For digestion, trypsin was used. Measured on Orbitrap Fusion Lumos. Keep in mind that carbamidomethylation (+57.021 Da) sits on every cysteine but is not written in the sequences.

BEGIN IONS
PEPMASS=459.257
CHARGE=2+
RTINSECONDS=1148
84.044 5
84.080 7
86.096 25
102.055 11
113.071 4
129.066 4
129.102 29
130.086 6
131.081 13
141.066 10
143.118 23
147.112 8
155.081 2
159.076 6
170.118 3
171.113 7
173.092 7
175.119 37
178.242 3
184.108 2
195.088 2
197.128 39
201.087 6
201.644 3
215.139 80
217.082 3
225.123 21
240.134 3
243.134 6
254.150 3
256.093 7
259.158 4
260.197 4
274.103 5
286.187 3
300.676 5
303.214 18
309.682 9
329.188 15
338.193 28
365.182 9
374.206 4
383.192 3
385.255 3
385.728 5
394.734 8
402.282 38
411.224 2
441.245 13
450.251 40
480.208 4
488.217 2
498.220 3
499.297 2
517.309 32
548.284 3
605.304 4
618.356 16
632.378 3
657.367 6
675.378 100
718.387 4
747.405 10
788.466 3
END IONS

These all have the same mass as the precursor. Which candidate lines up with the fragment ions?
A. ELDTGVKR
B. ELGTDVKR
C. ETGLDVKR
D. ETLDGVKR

The peptide is ELGTDVKR (B). A count of matched b and y ions gives 8 for A, 12 for B, 7 for C and 5 for D.

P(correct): 99%
What each peak is: 84.044 imm(E-H2O); 84.080 imm(K-NH3); 86.096 imm(L/I); 102.055 a1; 131.081 internal GT-CO; 141.066 internal GT-H2O; 143.118 internal LG-CO; 159.076 internal GT; 171.113 internal LG; 175.119 y1; 215.139 a2; 217.082 internal TD; 225.123 b2-H2O; 243.134 b2; 256.093 internal GTD-H2O; 259.158 y4++; 274.103 internal GTD; 286.187 y2-NH3; 300.676 y5-H2O++; 303.214 y2; 309.682 y5++; 329.188 y6-H2O++; 338.193 y6++; 383.192 b4-H2O; 385.255 y3-NH3; 385.728 y7-H2O++; 394.734 y7++; 402.282 y3; 450.251 p-H2O++; 498.220 b5-H2O; 499.297 y4-H2O; 517.309 y4; 618.356 y5; 657.367 y6-H2O; 675.378 y6; 788.466 y7
Probably mixed in: AEIGHYTK (2+, m/z 459.74): 147.112 y1; 201.087 b2; 411.224 y3; 548.284 y4; 605.304 y5; 718.387 y6